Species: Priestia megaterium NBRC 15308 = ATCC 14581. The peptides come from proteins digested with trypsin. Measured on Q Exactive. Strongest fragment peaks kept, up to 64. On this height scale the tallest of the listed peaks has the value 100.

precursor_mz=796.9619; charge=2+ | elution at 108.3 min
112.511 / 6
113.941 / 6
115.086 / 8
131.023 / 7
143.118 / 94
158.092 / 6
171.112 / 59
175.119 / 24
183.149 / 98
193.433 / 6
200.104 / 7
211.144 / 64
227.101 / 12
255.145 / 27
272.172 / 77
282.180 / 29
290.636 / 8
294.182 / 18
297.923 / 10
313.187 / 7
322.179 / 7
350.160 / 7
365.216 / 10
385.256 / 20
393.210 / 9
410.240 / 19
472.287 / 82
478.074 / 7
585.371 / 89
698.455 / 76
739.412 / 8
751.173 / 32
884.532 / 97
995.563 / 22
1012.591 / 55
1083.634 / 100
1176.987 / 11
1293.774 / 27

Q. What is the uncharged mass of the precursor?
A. Subtract 1.00728 from the m/z and multiply the result by 2: 1591.909 Da.

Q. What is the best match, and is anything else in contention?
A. {"GLEPLAQWLLSLPR": "very high"}

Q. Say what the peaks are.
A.
1083.634  y9
183.149  internal-PL-CO
884.532  y7
143.118  a2
585.371  y5
472.287  y4
272.172  y2
698.455  y6
211.144  internal-PL
171.112  b2
1012.591  y8
282.180  internal-PLA
255.145  y2-NH3
1293.774  y11
175.119  y1
995.563  y8-NH3
385.256  y3
410.240  internal-PLAQ
227.101  internal-EP
200.104  internal-AQ
313.187  internal-LAQ
158.092  y1-NH3

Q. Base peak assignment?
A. m/z 1083.634 is labelled y9, which refers to the last 9 residues (AQWLLSLPR), charge 1+.

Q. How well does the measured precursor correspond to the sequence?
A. The computed m/z is 796.9616; the error is therefore +0.4 ppm.